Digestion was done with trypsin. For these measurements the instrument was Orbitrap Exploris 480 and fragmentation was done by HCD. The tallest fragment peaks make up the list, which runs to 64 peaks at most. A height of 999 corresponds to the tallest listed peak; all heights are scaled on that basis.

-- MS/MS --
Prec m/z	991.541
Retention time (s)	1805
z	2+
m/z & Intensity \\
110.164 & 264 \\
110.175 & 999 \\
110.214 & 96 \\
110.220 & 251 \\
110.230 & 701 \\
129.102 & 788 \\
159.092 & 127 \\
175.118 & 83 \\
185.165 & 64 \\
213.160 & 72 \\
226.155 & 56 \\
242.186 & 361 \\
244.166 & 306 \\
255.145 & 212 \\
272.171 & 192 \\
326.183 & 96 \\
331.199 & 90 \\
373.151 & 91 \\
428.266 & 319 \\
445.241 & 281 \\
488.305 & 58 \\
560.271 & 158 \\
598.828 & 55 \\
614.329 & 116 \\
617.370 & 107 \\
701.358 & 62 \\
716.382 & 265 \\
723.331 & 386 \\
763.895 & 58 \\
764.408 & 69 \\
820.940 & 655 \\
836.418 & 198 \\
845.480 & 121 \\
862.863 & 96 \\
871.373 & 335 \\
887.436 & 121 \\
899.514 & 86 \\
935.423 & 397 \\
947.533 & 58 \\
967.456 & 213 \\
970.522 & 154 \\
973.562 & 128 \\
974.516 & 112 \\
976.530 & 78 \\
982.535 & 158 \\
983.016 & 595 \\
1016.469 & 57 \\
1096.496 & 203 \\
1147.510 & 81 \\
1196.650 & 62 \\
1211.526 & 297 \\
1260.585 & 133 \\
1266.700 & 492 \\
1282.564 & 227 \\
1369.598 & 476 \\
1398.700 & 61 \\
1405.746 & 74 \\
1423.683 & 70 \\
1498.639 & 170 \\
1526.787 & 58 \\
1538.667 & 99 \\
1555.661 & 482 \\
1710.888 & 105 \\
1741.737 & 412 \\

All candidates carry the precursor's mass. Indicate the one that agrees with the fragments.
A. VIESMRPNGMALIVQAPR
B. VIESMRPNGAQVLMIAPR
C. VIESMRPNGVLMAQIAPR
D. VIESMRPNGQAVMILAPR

Result: C, VIESMRPNGVLMAQIAPR.

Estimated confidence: almost certain
Annotation:
- y15^2, 820.940
- prec-NH3^2, 983.016
- y12, 1266.700
- b6, 716.382
- b9-NH3, 967.456
- y2-NH3, 255.145
- y2, 272.171
- b5, 560.271
- prec-H2O^2, 982.535
- b16, 1710.888
- y3-NH3, 326.183
- y8, 899.514
- y1, 175.118
- b2, 213.160
- a2, 185.165
- b11, 1196.650
- b14^2, 763.895
- b14, 1526.787
- b11^2, 598.828
Another precursor seems to contribute: LKWGESADEMIYDNSPK [z=2] - b2 242.186, y2 244.166, y3 331.199, b3 428.266, y4 445.241, b5 614.329, b6 701.358, y6 723.331, y7 836.418, b9 1016.469, y9 1096.496, b10 1147.510, y10 1211.526, y11 1282.564, y12 1369.598, y13 1498.639, y14 1555.661, y15 1741.737